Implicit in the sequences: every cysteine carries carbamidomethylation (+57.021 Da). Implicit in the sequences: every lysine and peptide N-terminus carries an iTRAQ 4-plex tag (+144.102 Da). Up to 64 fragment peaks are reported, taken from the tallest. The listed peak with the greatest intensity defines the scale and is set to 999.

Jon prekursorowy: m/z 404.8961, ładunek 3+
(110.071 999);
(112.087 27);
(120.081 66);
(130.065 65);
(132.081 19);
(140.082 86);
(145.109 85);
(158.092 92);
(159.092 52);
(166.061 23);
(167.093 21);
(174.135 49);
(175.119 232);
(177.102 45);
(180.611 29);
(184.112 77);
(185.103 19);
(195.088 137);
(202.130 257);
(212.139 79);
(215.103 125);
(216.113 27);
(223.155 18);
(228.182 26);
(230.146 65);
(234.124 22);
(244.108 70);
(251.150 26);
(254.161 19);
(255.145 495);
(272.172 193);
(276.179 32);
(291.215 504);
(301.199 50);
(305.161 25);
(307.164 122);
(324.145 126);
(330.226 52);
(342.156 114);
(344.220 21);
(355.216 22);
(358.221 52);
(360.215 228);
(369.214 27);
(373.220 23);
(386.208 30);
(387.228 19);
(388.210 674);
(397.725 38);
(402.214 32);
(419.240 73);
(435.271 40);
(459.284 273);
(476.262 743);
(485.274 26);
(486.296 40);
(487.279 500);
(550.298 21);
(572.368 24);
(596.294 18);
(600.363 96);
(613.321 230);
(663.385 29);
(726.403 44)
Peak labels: 110.071 [immonium H], 112.087 [immonium R-NH3], 120.081 [immonium F], 145.109 [cleaved tag], 158.092 [y1-NH3], 159.092 [immonium W], 167.093 [int HG-CO], 174.135 [a1], 175.119 [y1], 195.088 [int HG], 202.130 [b1], 223.155 [int LH-CO], 251.150 [int LH], 254.161 [y2-H2O], 255.145 [y2-NH3], 272.172 [y2], 307.164 [y5++], 342.156 [int HGF], 360.215 [a2], 369.214 [b5++], 388.210 [b2], 397.725 [b6++], 402.214 [y3-NH3], 419.240 [y3], 459.284 [a3], 476.262 [y4], 487.279 [b3], 572.368 [a4], 596.294 [y5-NH3], 600.363 [b4], 613.321 [y5], 726.403 [y6]
Potential peptides:
  GWVLHGFPR, probability 99%
Modified residues: only the fixed ones | Formula: C56[13C]3H85N16[15N]O11 | Theoretical neutral mass: 1211.6685 Da | Intensity explained: 76% | Cleavages seen: 8 of 8 | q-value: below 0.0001 | Protein match: Adenylate kinase 8 (Ak8, Q32M07) | Residues: 349-357 | Species: Mus musculus | Observed mass: 1211.666 Da | Order not fixed by the main ion series: none

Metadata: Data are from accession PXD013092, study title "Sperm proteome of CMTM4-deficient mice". Species of origin: Mus musculus. Conditions of this sample: material: sperm; itraq mix: Cmtm4 knockout and wild type. Cleavage enzyme: trypsin. The instrument was Q Exactive.